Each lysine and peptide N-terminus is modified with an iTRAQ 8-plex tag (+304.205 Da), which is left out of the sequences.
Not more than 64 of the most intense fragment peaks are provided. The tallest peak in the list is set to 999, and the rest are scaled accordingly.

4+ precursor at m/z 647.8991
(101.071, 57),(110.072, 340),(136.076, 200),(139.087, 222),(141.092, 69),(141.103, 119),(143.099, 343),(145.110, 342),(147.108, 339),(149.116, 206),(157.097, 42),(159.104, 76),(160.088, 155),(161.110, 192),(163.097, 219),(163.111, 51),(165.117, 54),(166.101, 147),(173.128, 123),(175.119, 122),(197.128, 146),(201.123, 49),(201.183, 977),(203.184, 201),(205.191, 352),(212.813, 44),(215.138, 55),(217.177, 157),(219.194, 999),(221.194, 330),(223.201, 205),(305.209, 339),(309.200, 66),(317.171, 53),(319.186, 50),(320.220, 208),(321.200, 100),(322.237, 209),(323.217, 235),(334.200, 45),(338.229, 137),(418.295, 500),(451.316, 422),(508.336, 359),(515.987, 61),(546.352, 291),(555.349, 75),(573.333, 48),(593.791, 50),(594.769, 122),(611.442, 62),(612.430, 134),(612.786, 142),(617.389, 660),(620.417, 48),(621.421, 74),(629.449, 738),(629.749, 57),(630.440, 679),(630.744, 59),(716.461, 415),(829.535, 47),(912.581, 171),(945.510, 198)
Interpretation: IQAVITVLDYDKIGK
ID confidence: 0.99
Formula: C98[13C]21H202N27[15N]3O32
Mass error: -1.7 ppm
Share of listed intensity explained: 26%
Observed mass: 2587.567 Da
Residues whose order the peaks leave open: T6-K12
Peak annotations:
* 617.389 = b3
* 418.295 = b1
* 451.316 = y1
* 716.461 = b4
* 508.336 = y2
* 305.209 = intact tag
* 546.352 = b2
* 136.076 = immonium Y
* 912.581 = b6-H2O
* 621.421 = y3
* 101.071 = immonium Q
* 829.535 = b5

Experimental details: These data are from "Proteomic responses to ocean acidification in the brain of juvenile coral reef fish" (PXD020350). Material from Acanthochromis polyacanthus was analysed. Sample conditions: material: whole brain; time: juvenile, 5 weeks old; extract: protein, tryptic peptides, SCX fractionated; mixed channels: control and elevated CO2 (short-term, long-term, inter-generational) for sensitive and tolerant parental phenotypes. Protease: trypsin. The mass spectrometer was Q Exactive HF.